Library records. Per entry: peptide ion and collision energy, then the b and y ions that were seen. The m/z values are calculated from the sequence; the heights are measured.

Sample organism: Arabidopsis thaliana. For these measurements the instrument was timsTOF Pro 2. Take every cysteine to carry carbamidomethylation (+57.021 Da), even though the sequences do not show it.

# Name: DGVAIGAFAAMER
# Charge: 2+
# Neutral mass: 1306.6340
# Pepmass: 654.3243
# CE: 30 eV
mass/charge	Abundance	ion
272.124	773	b3
343.161	807	b4
506.239	650	y4
724.345	691	y6
802.409	513	b9
852.403	944	y8
965.487	999	y9
1036.524	753	y10

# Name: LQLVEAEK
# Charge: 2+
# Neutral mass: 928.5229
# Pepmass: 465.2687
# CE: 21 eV
mass/charge	Abundance	ion
242.150	936	b2
276.155	726	y2
476.235	440	y4
575.304	573	y5
688.388	978	y6
816.446	999	y7

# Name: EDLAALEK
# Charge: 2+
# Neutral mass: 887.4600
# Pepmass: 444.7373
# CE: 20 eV
mass/charge	Abundance	ion
276.155	627	y2
389.239	509	y3
460.277	999	y4
531.314	962	y5
644.398	434	y6
759.425	335	y7

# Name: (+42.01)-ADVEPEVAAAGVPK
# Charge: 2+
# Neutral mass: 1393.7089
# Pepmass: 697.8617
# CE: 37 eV
mass/charge	Abundance	ion
229.082	401	b2
244.166	188	y2
328.150	358	b3
400.255	312	y4
457.193	260	b4
471.293	488	y5
542.330	280	y6
613.367	404	y7
712.435	399	y8
782.357	32	b7
841.478	179	y9
938.531	999	y10
1067.573	479	y11

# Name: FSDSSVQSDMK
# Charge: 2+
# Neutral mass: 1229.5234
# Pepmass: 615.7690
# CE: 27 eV
mass/charge	Abundance	ion
235.108	154	b2
350.135	650	b3
480.212	510	y4
608.271	268	y5
623.267	657	b6
707.339	999	y6
751.326	315	b7
794.371	718	y7
838.358	603	b8
881.403	530	y8
953.385	449	b9
996.430	979	y9
1083.462	369	y10

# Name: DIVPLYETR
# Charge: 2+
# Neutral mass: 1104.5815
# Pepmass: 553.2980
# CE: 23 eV
mass/charge	Abundance	ion
229.118	387	b2
328.187	185	b3
405.209	372	y3
568.273	439	y4
681.357	399	y5
778.409	999	y6
877.478	266	y7

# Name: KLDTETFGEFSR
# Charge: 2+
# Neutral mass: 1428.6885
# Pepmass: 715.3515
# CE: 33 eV
mass/charge	Abundance	ion
538.262	462	y4
595.283	569	y5
688.351	859	b6
835.420	999	b7
843.400	387	y7
972.442	945	y8
1188.517	935	y10
1301.601	687	y11

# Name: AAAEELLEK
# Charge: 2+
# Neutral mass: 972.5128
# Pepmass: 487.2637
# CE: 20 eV
mass/charge	Abundance	ion
343.161	694	b4
389.239	449	y3
631.366	510	y5
698.372	550	b7
760.409	667	y6
827.415	340	b8
831.446	999	y7
902.483	523	y8

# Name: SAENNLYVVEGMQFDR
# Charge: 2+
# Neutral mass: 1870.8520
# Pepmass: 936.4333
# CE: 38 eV
mass/charge	Abundance	ion
402.162	999	b4
437.214	441	y3
516.205	757	b5
565.273	749	y4
629.289	485	b6
753.335	478	y6
792.352	639	b7
882.377	742	y7
891.421	948	b8
981.446	404	y8
990.489	478	b9
1080.514	705	y9
1119.532	309	b10
1243.578	426	y10
1356.662	485	y11

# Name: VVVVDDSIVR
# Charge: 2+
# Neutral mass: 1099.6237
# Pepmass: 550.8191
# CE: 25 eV
mass/charge	Abundance	ion
298.213	825	b3
474.303	791	y4
704.357	752	y6
803.426	477	y7
827.451	399	b8
902.494	999	y8
1001.563	264	y9

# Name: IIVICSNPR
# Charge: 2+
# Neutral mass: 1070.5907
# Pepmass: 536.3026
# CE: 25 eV
mass/charge	Abundance	ion
326.244	461	b3
473.247	461	y4
633.277	636	y5
746.361	999	y6
845.430	660	y7
958.514	355	y8